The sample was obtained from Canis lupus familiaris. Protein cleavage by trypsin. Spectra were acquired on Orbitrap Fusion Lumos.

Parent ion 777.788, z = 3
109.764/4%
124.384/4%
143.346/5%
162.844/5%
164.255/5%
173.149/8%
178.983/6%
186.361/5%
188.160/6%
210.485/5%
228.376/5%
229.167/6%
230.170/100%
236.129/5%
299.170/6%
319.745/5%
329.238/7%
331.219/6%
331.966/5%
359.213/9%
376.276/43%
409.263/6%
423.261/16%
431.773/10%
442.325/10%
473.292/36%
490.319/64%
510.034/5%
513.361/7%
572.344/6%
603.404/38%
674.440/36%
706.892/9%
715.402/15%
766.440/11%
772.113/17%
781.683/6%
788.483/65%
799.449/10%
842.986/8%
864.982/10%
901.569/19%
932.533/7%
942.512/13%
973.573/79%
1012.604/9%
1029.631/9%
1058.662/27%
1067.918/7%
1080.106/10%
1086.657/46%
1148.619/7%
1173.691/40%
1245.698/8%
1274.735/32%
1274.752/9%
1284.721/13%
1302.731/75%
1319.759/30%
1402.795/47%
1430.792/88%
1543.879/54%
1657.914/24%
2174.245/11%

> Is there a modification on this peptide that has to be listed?
Reportable modification: yes; a TMT 6/10/11-plex tag on the N-terminus, a TMT 6/10/11-plex tag on K2 and a TMT 6/10/11-plex tag on K14.

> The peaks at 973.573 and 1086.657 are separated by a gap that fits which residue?
The residue mass of leucine or isoleucine (L/I) is 113.084, which matches the gap of 113.084.

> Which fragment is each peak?
m/z 230.170: intact tag
m/z 1430.792: b8
m/z 973.573: b4
m/z 1302.731: b7
m/z 788.483: y5
m/z 490.319: y2
m/z 1543.879: b9
m/z 1402.795: a8
m/z 1086.657: b5
m/z 376.276: y1
m/z 1173.691: b6
m/z 603.404: y3
m/z 674.440: y4
m/z 473.292: y2-NH3
m/z 1274.735: a7
m/z 1058.662: a5
m/z 1657.914: b10
m/z 901.569: y6
m/z 772.113: precursor-NH3^3
m/z 423.261: b3^2
m/z 1284.721: b7-H2O
m/z 799.449: y12-H2O^2
m/z 864.982: b11^2
m/z 359.213: b1
m/z 706.892: b8-H2O^2
m/z 1012.604: y7-NH3
m/z 1029.631: y7
m/z 1245.698: y9
m/z 331.219: a1
m/z 299.170: int. LNA

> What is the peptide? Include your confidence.
(tmt)-EK(tmt)EQISEQLNALNK(tmt)
Match probability: 0.99
Runners-up: none close

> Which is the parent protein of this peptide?
Actin cross-linking family 7 (MACF1, A0A8C0TGK1), residues 1653 to 1666.

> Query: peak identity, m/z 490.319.
Peak at m/z 490.319, assigned y2: the last 2 residues (NK), charge 1+.

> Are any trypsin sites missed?
The enzyme failed to cut after K2, giving a count of 1.